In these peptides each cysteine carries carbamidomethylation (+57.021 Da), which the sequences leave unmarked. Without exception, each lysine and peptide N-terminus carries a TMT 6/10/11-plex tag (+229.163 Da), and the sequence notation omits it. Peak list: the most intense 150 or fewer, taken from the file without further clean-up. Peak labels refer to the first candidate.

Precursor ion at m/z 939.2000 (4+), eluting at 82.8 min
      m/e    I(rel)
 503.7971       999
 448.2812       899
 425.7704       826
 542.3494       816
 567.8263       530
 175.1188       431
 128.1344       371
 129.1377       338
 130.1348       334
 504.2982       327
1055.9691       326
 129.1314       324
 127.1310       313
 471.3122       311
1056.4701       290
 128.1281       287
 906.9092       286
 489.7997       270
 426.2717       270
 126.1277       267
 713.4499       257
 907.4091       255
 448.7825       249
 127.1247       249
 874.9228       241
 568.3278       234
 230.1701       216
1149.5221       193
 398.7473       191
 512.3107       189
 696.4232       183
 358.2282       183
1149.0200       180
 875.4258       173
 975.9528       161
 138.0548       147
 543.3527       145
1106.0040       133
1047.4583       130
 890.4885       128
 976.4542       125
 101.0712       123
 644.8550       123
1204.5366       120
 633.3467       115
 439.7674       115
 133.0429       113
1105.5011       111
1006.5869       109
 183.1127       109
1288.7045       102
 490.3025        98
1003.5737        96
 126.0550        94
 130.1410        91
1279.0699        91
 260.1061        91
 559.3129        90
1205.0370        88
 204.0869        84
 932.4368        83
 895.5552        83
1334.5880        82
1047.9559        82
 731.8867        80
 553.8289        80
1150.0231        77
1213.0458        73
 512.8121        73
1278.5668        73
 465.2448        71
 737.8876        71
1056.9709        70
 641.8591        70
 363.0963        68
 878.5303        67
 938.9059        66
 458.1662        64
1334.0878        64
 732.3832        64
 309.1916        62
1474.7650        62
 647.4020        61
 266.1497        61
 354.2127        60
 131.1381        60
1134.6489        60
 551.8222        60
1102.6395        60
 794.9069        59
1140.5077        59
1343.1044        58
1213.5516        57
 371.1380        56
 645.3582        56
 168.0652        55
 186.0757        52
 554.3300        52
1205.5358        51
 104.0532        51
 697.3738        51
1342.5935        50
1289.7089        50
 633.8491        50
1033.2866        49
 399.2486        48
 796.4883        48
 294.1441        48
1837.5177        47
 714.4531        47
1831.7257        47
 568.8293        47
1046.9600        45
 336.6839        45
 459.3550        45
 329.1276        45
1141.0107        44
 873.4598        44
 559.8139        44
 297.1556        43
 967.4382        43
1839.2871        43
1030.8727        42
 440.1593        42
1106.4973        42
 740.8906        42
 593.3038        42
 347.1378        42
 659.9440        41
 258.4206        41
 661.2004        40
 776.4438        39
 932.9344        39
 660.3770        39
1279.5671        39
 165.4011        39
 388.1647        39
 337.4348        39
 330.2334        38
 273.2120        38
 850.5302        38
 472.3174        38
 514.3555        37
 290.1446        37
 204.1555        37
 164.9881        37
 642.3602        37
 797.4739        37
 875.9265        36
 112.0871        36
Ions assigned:
b3 542.3494
y1 175.1188
reporter ion 128.1344
reporter ion 129.1377
reporter ion 130.1348
y16²⁺ 1055.9691
reporter ion 129.1314
reporter ion 127.1310
b2 471.3122
y16²⁺ isotope 1056.4701
reporter ion 128.1281
reporter ion 126.1277
reporter ion 127.1247
y13²⁺ 874.9228
tag ion 230.1701
y18²⁺ isotope 1149.5221
b5 696.4232
b1 358.2282
y18²⁺ 1149.0200
y13²⁺ isotope 875.4258
y15²⁺ 975.9528
b3 isotope 543.3527
y17²⁺ isotope 1106.0040
y16-NH3²⁺ 1047.4583
y5 890.4885
y15²⁺ isotope 976.4542
imm. Q 101.0712
y9²⁺ 644.8550
y19-NH3²⁺ 1204.5366
imm. C(cam) 133.0429
y17²⁺ 1105.5011
b8-CH4SO 1006.5869
y9 1288.7045
y6 1003.5737
reporter ion 130.1410
y20²⁺ isotope 1279.0699
y19-NH3²⁺ isotope 1205.0370
y14²⁺ 932.4368
y21-NH3²⁺ isotope 1334.5880
y16-NH3²⁺ isotope 1047.9559
y18²⁺ 2nd isotope 1150.0231
y19²⁺ 1213.0458
y20²⁺ 1278.5668
y11²⁺ 737.8876
y16²⁺ 2nd isotope 1056.9709
int. CSD 363.0963
b7-CH4SO 878.5303
y21-NH3²⁺ 1334.0878
y11 1474.7650
y3 647.4020
reporter ion 131.1381
b9-CH4SO 1134.6489
y7²⁺ 551.8222
y7 1102.6395
y12²⁺ 794.9069
y18-NH3²⁺ 1140.5077
y21²⁺ isotope 1343.1044
y19²⁺ isotope 1213.5516
y9²⁺ isotope 645.3582
y19-NH3²⁺ 2nd isotope 1205.5358
imm. M 104.0532
y21²⁺ 1342.5935
y9 isotope 1289.7089
y16-H2O²⁺ 1046.9600
int. MQS-H2O 329.1276
y18-NH3²⁺ isotope 1141.0107
y5-NH3 873.4598
y15-NH3²⁺ 967.4382
y17²⁺ 2nd isotope 1106.4973
int. MQS 347.1378
y4 776.4438
y14²⁺ isotope 932.9344
y20²⁺ 2nd isotope 1279.5671
int. QQM 388.1647
a1 330.2334
b2 isotope 472.3174
a3 514.3555
y2 290.1446
y13²⁺ 2nd isotope 875.9265
imm. R-NH3 112.0871
Assignment: QLAPGM(+15.99)VQQMQSVCSDCNGEGEVINEKDR 98%
Modifications: oxidation on M6; Molecular formula: C146[13C]8H255N43[15N]2O55S4; Error: +2.0 ppm; Bonds covered: 23 of 28; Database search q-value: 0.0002; Observed mass: 3752.771 Da; Residues whose order the peaks leave open: P4-G5, M6-Q8, G19-E20, G21-E22

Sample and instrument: The sample material stems from Mus musculus. Sample details: material: primary lung fibroblasts; tmt channels: control, hypoosmotic, hyperosmotic, low temperature, high temperature (duplicates) mixed in one run. The peptides come from proteins digested with trypsin. For these measurements the instrument was Q Exactive and fragmentation was done by HCD.